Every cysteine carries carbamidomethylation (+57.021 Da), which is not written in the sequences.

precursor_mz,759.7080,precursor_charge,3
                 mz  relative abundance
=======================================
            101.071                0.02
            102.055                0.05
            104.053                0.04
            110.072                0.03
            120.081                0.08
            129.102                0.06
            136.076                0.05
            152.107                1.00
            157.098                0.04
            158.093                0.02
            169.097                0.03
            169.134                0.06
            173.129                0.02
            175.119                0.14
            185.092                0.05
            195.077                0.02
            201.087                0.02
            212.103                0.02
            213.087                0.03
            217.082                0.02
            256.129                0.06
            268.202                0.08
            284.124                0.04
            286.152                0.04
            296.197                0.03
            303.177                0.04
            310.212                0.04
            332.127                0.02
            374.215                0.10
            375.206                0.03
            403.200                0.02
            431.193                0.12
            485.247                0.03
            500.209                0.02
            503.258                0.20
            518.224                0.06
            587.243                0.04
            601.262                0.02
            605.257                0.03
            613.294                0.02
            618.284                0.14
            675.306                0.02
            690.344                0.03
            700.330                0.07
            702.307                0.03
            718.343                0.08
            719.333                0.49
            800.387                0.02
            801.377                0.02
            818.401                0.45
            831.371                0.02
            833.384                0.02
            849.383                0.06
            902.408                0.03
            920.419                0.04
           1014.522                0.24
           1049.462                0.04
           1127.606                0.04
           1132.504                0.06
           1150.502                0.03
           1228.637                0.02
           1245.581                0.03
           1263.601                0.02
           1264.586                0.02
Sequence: SPAFDSIMAETLK(cr)VTDEAQR (near certain)
Modified residues: crotonylation on K13
Formula: C98H157N25O35S
Calculated monoisotopic mass: 2276.0995 Da
Explained intensity: 70%
Cleavages seen: 18 of 19
Protein match: Periplasmic oligopeptide-binding protein OppA (oppA, P23843)
Location: 469-488
Measured neutral mass: 2276.102 Da
Order taken from the database: S1-P2
What each peak is: 101.071 is imm Q, 102.055 is imm E, 104.053 is imm M, 120.081 is imm F, 157.098 is a2, 158.093 is y1-NH3, 169.097 is internal PA, 175.119 is y1, 185.092 is b2, 201.087 is internal AE, 217.082 is internal TD, 256.129 is b3, 268.202 is internal K(cr)V-CO, 286.152 is y2-NH3, 296.197 is internal K(cr)V, 303.177 is y2, 310.212 is internal LK(cr), 332.127 is internal MAE, 374.215 is y3, 403.200 is b4, 431.193 is internal PAFD, 485.247 is y4-H2O, 500.209 is b5-H2O, 503.258 is y4, 518.224 is b5, 587.243 is b6-H2O, 601.262 is y5-NH3, 605.257 is b6, 618.284 is y5, 690.344 is a7, 700.330 is b7-H2O, 702.307 is y6-NH3, 718.343 is b7, 719.333 is y6, 800.387 is y7-H2O, 801.377 is y7-NH3, 818.401 is y7, 831.371 is b8-H2O, 849.383 is b8, 902.408 is b9-H2O, 920.419 is b9, 1014.522 is y8, 1049.462 is b10, 1127.606 is y9, 1132.504 is b11-H2O, 1150.502 is b11, 1245.581 is b12-H2O, 1263.601 is b12

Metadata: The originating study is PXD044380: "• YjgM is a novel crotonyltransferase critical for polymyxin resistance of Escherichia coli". Taxonomy: Escherichia coli. Sample conditions: material: whole-cell protein; genotype: wild type; extract: crotonyl-lysine peptide enrichment. The digesting enzyme was trypsin. For these measurements the instrument was Q Exactive and fragmentation was done by HCD.